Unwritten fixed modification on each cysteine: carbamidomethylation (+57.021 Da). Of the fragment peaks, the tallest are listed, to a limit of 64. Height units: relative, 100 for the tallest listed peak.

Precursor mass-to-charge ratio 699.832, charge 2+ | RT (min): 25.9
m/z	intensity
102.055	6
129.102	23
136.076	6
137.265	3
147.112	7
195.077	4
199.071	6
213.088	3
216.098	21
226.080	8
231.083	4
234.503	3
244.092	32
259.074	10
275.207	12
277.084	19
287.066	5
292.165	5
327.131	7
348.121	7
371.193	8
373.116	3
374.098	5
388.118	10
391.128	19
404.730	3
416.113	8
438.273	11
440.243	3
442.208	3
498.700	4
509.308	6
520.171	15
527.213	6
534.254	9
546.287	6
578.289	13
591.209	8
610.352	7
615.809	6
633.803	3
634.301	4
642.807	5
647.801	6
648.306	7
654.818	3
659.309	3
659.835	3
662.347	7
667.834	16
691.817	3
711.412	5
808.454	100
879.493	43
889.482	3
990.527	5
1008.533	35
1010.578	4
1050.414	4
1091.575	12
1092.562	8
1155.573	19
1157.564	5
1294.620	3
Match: NEM[+15.9949]EAPTTAYKK
Assignment confidence: very strong, 99%
PTMs: oxidation on M3
Theoretical neutral mass: 1397.6497 Da
Species: Homo sapiens
Peaks accounted for: 102.055 (immonium E), 129.102 (y1-18), 136.076 (immonium Y), 147.112 (y1), 216.098 (a2), 226.080 (b2-18), 244.092 (b2), 259.074 (int EM[+15.9949]-18), 275.207 (y2), 277.084 (int EM[+15.9949]), 292.165 (int YK), 327.131 (b3-64), 348.121 (int M[+15.9949]EA), 371.193 (int APTT), 373.116 (b3-18), 374.098 (b3-17), 391.128 (b3), 404.730 (y7(2+)), 438.273 (y3), 440.243 (y8(2+)), 509.308 (y4), 520.171 (b4), 534.254 (int PTTAY), 546.287 (y10-64(2+)), 578.289 (y10(2+)), 591.209 (b5), 610.352 (y5), 633.803 (y11-18(2+)), 634.301 (y11-17(2+)), 642.807 (y11(2+)), 662.347 (int PTTAYK), 667.834 (precursor-64(2+)), 711.412 (y6), 808.454 (y7), 879.493 (y8), 990.527 (y9-18), 1008.533 (y9), 1091.575 (y10-64), 1155.573 (y10)

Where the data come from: Species: Homo sapiens. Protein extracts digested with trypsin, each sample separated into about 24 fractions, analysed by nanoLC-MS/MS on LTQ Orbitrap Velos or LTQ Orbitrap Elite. Fragmentation was carried out by HCD.